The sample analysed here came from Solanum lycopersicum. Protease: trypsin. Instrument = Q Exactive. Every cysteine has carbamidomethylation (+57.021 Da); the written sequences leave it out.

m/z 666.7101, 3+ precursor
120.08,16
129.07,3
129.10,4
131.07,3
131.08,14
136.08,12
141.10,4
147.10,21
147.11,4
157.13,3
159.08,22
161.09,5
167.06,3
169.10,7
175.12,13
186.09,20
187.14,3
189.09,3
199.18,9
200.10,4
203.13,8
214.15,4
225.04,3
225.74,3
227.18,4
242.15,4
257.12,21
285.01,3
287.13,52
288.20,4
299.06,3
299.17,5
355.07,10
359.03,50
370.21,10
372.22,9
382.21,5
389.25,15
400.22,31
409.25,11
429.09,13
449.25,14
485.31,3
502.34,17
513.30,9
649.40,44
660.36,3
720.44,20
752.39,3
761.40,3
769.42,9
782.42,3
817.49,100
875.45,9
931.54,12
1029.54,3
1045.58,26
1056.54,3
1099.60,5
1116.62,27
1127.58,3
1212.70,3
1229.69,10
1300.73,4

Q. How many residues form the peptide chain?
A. Length: 19 residues.

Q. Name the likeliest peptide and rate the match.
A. SAQLIGQAIANNPAFITLR
Confidence in the match: high, 99%

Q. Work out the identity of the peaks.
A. 175.12: y(1); 288.20: y(2); 389.25: y(3); 502.34: y(4); 649.40: y(5); 720.44: y(6); 817.49: y(7); 409.25: y(7)^2+; 931.54: y(8); 1045.58: y(9); 1116.62: y(10); 1229.69: y(11); 1300.73: y(12); 159.08: b(2); 287.13: b(3); 400.22: b(4); 513.30: b(5); 769.42: b(8); 372.22: y(3)-NH3; 485.31: y(4)-NH3; 1099.60: y(10)-NH3; 382.21: b(4)-H2O; 752.39: b(8)-NH3; 131.08: a(2); 141.10: int(PA-CO); 169.10: int(PA); 186.09: int(GQ); 199.18: int(LI-CO); 200.10: int(AQ); 214.15: int(QL-CO); 227.18: int(LI); 242.15: int(QL); 257.12: int(GQA); 299.17: int(IGQ); 370.21: int(IGQA); 120.08: imm(F)

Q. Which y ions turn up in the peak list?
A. y1, y2, y3, y4, y5, y6, y7, y8, y9, y10, y11 and y12.

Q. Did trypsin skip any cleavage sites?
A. Zero missed sites.

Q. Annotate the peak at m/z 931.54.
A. The ion y(8) gives the peak at m/z 931.54; it corresponds to the last 8 residues (NPAFITLR), charge 1+.